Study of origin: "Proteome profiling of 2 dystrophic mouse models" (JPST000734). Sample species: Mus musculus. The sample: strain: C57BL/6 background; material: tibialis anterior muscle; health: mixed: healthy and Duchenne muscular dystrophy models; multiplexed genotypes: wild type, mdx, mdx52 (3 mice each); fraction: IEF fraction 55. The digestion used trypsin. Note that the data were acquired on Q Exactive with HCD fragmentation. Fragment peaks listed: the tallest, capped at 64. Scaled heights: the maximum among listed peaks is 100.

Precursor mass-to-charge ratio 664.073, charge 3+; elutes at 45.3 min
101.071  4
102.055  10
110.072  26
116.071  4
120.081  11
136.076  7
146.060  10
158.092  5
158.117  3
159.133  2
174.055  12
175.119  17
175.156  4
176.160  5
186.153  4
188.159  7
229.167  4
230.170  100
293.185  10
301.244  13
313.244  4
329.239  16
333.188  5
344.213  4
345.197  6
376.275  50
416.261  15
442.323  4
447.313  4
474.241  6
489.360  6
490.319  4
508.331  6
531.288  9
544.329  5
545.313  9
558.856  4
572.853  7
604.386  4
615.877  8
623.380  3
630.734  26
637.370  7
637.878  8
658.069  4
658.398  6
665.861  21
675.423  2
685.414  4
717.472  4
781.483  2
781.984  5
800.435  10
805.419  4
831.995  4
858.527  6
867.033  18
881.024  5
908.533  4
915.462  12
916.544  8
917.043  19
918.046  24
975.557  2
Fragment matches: y1 at 376.275, y2 at 604.386, y3 at 717.472, y5 at 975.557, b1 at 329.239, b3 at 545.313, b4 at 658.398, b5^2+ at 508.331, b6^2+ at 572.853, b7^2+ at 637.370, a1 at 301.244, prec-H2O^3+ at 658.069, imm(E) at 102.055, whole tag at 230.170
Candidate peptides: {"[+229.1629]-VSELK[+229.1629]EELK[+100.0160]K[+229.1629]": "highly likely, 90%"}
Modifications: a TMT 6/10/11-plex tag on the N-terminus, a TMT 6/10/11-plex tag on K5, succinylation on K9 and a TMT 6/10/11-plex tag on K10
Chemical formula: C81[13C]12H159N16[15N]3O27
Explained intensity: 37%
Backbone bonds with an ion: 8 of 9
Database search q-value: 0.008
Protein's organism: Mus musculus
Precursor neutral mass: 1989.197 Da